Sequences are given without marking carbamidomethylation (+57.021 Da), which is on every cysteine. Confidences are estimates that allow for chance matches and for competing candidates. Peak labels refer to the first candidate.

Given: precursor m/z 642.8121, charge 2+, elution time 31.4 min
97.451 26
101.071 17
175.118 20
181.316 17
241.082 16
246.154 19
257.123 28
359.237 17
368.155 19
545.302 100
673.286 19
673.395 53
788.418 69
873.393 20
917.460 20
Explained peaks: {"y1 +R": 175.118, "y2 +A": 246.154, "y3 +I": 359.237, "y5 +GE": 545.302, "y6 +K": 673.395, "y7 +D": 788.418, "y8 +E": 917.460, "b4": 368.155, "int. GAQ": 257.123, "immonium Q": 101.071}
Best candidate: [Gln->pyro-Glu]-QGAQEDKGEIAR
Match confidence: high, 99%
Mods: cyclisation to pyroglutamate on the N-terminus
Formula: C52H85N17O21
Calculated monoisotopic mass: 1283.6106 Da
Matched intensity: 78%
Backbone bonds with an ion: 7 of 11
Protein match: CCT-beta (PBANKA_0405200, A0A509AFC2)
Residues: 12-23
Observed mass: 1283.610 Da

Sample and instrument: The proteins were cleaved with trypsin. Instrument used: Q Exactive Plus.